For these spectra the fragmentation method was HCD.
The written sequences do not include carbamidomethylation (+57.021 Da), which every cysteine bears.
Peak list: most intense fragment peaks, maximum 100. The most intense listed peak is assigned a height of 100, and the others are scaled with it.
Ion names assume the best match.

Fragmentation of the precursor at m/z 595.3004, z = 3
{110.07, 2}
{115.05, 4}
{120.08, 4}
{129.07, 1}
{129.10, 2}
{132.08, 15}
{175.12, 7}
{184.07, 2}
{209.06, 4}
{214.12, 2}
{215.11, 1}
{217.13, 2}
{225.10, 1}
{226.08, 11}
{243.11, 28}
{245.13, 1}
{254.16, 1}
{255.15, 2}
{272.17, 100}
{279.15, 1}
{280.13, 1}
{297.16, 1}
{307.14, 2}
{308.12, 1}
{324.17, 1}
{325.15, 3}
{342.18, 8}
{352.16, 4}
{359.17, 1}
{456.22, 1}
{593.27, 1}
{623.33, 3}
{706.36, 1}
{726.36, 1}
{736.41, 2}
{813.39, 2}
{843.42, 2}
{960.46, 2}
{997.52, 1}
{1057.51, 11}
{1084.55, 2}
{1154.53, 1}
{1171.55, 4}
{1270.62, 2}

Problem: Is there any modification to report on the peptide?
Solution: No, there is none to report.

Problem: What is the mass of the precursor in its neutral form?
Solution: M = (m/z − 1.00728) × 3 = 1782.879 Da.

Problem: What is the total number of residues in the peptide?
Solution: Number of residues: 15.

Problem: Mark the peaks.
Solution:
175.12,y1
272.17,y2
623.33,y5
736.41,y6
997.52,y8
1084.55,y9
243.11,b2
342.18,b3
456.22,b4
254.16,y2-H2O
255.15,y2-NH3
225.10,b2-H2O
226.08,b2-NH3
324.17,b3-H2O
325.15,b3-NH3
215.11,a2
214.12,internal-VN
217.13,internal-PF-CO
245.13,internal-PF
352.16,internal-HVD
359.17,internal-NPF
593.27,internal-PFSNF
706.36,internal-PFSNFL
110.07,imm. H
120.08,imm. F

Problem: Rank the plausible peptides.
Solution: NQVNPFSNFLHVDPR - 0.99

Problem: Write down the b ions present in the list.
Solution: b2, b3 and b4.

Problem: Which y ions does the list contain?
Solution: y1, y2, y5, y6, y8 and y9.

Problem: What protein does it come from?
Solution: Lamina-associated polypeptide 2, isoforms beta/gamma (TMPO, P42167), residues 437 to 451.